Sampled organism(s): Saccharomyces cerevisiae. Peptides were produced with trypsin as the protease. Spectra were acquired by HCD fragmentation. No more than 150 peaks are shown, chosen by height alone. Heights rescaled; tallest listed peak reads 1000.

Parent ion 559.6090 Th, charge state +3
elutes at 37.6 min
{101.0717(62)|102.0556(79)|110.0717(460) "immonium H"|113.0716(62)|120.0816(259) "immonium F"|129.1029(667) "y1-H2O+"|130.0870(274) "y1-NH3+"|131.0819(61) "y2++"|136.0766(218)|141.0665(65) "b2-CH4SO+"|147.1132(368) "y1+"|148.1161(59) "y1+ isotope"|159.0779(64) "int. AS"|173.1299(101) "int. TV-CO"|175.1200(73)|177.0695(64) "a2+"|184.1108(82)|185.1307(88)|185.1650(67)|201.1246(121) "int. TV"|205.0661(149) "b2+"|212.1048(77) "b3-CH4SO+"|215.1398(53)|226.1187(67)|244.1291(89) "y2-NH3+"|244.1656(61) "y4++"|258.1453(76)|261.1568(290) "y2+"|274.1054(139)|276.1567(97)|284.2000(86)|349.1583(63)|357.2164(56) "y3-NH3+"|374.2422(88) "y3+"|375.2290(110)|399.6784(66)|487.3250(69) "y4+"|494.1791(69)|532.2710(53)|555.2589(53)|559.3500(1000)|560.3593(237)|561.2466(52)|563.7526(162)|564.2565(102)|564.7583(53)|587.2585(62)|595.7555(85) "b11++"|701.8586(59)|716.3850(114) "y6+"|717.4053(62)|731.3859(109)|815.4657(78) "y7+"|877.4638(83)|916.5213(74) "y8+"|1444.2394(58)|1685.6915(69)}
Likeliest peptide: M[Oxidation]GASFNHTVNDLINK
How sure: high
Not ruled out: none found
Calculated monoisotopic mass: 1675.7988 Da
Precursor error: +3.8 ppm
Share of listed intensity explained: 50%
Cleavages seen: 8 of 14
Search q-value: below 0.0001
Protein: Ribosome-releasing factor 2, mitochondrial (MEF2, P39677)
Position in protein: 170-184
Protein's organism: Saccharomyces cerevisiae